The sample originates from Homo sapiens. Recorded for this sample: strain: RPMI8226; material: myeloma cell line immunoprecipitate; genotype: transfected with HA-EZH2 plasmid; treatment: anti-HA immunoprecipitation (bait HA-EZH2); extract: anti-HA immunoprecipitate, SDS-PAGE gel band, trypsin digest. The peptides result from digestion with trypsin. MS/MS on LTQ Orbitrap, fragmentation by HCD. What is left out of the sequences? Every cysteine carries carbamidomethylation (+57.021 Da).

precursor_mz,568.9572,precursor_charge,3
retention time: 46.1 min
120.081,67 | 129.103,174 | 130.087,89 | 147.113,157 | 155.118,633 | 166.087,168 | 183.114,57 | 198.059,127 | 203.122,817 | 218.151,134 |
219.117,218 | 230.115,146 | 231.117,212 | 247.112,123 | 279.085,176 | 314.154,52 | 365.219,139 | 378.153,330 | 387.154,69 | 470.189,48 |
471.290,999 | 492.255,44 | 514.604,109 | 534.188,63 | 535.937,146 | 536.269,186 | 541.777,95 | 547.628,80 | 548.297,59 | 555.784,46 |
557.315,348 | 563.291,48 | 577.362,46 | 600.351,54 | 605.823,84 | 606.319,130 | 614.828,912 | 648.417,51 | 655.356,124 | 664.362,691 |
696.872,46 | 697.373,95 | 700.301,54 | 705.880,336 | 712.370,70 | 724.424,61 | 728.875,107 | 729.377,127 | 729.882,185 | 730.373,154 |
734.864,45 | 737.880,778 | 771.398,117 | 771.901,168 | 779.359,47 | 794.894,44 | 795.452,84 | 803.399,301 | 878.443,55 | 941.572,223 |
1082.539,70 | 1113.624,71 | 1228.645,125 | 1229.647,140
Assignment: VMM(ox)VN(deam)GDHRIGIFAK
Probability: 70%
Alternatives: VM(ox)MVN(deam)GDHRIGIFAK 25%
These differ only in where the modification sits.
From protein: Histone-lysine N-methyltransferase EZH2 (EZH2, Q15910) | Protein's organism: Homo sapiens
Assigned peaks, taking the likeliest candidate: 120.081 is F immonium, 129.103 is y1-H2O+, 130.087 is y1-NH3+, 147.113 is y1+, 183.114 is y3++, 203.122 is a2+, 218.151 is y2+, 219.117 is int(M(ox)V-CO), 231.117 is b2+, 247.112 is int(M(ox)V), 279.085 is int(MM(ox)), 314.154 is b3-CH4SO+, 365.219 is y3+, 378.153 is b3+, 387.154 is int(VN(deam)GD), 471.290 is y8++, 492.255 is y13+++, 535.937 is y14+++, 536.269 is y14+++ iso1, 547.628 is p-CH4SO+++, 557.315 is y10++, 605.823 is y11-H2O++, 606.319 is y11-NH3++, 614.828 is y11++, 655.356 is y12-H2O++, 664.362 is y12++, 700.301 is b7-CH4SO+, 705.880 is y13-CH4SO++, 728.875 is y13-H2O++, 729.377 is y13-H2O++ iso1, 729.882 is y13-H2O++ iso2, 737.880 is y13++, 771.398 is y14-CH4SO++, 771.901 is y14-CH4SO++ iso1, 794.894 is y14-NH3++, 803.399 is y14++, 941.572 is y8+, 1113.624 is y10+, 1228.645 is y11+, 1229.647 is y11+ iso1